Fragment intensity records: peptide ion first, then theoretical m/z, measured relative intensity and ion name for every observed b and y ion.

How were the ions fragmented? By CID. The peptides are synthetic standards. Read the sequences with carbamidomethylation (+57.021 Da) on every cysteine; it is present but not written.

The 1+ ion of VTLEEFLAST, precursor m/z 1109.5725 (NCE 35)
443.250(2%) = b4 | 538.287(1%) = y5 | 572.293(3%) = b5 | 667.330(2%) = y6 | 719.361(8%) = b6 | 796.372(3%) = y7 | 832.445(29%) = b7 | 903.482(100%) = b8 |
909.456(2%) = y8 | 990.514(29%) = b9

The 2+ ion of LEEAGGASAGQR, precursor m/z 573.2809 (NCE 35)
175.119(3%) = y1 | 243.134(42%) = b2 | 303.178(5%) = y2 | 360.199(37%) = y3 | 372.177(24%) = b3 | 431.236(27%) = y4 | 443.214(41%) = b4 | 452.218(29%) = y10(2+) |
500.235(17%) = b5 | 516.739(10%) = y11(2+) | 518.268(74%) = y5 | 557.257(10%) = b6 | 589.305(24%) = y6 | 628.294(28%) = b7 | 646.327(45%) = y7 | 703.348(100%) = y8 |
715.326(16%) = b8 | 774.385(60%) = y9 | 786.363(16%) = b9 | 843.384(4%) = b10 | 903.428(62%) = y10 | 971.443(6%) = b11

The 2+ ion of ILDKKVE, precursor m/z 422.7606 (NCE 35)
148.060(9%) = y1 | 227.175(20%) = b2 | 247.129(5%) = y2 | 252.163(1%) = y4(2+) | 309.676(10%) = y5(2+) | 342.202(10%) = b3 | 349.234(7%) = b6(2+) | 366.219(52%) = y6(2+) |
375.224(9%) = y3 | 470.297(2%) = b4 | 503.319(20%) = y4 | 598.392(7%) = b5 | 618.346(100%) = y5 | 697.461(16%) = b6 | 731.430(22%) = y6

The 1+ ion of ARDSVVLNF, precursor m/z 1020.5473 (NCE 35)
343.172(21%) = b3 | 430.204(7%) = b4 | 492.282(4%) = y4 | 529.273(7%) = b5 | 628.341(19%) = b6 | 678.382(2%) = y6 | 741.425(28%) = b7 | 855.468(100%) = b8 |
949.510(4%) = y8

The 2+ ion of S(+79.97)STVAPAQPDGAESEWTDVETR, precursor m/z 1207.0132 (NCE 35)
405.209(5%) = y3 | 504.278(7%) = y4 | 526.191(2%) = b5 | 619.305(4%) = y5 | 694.281(1%) = b7 | 720.352(7%) = y6 | 796.347(5%) = y14(2+) | 822.339(4%) = b8 |
860.376(3%) = y15(2+) | 906.432(15%) = y7 | 944.421(100%) = y17(2+) | 979.940(90%) = y18(2+) | 1029.474(4%) = y19(2+) | 1034.419(1%) = b10 | 1035.474(8%) = y8 | 1079.998(2%) = y20(2+) |
1091.441(2%) = b11 | 1122.506(14%) = y9 | 1123.514(4%) = y21(2+) | 1162.478(4%) = b12 | 1251.549(8%) = y10 | 1322.586(4%) = y11 | 1378.552(1%) = b14 | 1379.607(17%) = y12 |
1494.634(1%) = y13 | 1507.595(2%) = b15 | 1591.687(81%) = y14 | 1719.746(5%) = y15 | 1790.783(3%) = y16 | 1887.836(27%) = y17 | 1909.749(2%) = b18 | 1958.873(3%) = y18